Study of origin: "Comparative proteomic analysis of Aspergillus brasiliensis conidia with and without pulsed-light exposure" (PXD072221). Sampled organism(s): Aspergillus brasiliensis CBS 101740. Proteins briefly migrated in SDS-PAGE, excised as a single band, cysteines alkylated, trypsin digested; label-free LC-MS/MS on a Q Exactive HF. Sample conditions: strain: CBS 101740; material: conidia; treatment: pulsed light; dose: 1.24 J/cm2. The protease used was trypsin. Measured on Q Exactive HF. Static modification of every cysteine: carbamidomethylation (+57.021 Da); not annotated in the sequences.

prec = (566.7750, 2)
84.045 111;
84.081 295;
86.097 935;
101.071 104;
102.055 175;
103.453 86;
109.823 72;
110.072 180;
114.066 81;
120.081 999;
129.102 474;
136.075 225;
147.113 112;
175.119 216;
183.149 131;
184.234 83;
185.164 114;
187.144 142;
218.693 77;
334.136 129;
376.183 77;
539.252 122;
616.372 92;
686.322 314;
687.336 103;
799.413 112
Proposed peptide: ADFIFYSNR
Reliability: almost certain, 98%
Modifications: none | Chemical formula: C53H73N13O15 | Mass error: +0.5 ppm | Intensity explained: 56% | Bond coverage: 4 of 8 | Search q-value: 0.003 | Organism: Aspergillus brasiliensis | Precursor neutral mass: 1131.535 Da | Order not shown by the fragments: A1-F3, Y6-N8
What each peak is:
84.045 111 <none>;
84.081 295 <none>;
86.097 935 <imm(L/I)>;
101.071 104 <none>;
102.055 175 <none>;
103.453 86 <none>;
109.823 72 <none>;
110.072 180 <none>;
114.066 81 <none>;
120.081 999 <imm(F)>;
129.102 474 <none>;
136.075 225 <imm(Y)>;
147.113 112 <none>;
175.119 216 <y1>;
183.149 131 <none>;
184.234 83 <none>;
185.164 114 <none>;
187.144 142 <none>;
218.693 77 <none>;
334.136 129 <b3>;
376.183 77 <int(DFI)>;
539.252 122 <y4>;
616.372 92 <none>;
686.322 314 <y5>;
687.336 103 <none>;
799.413 112 <y6>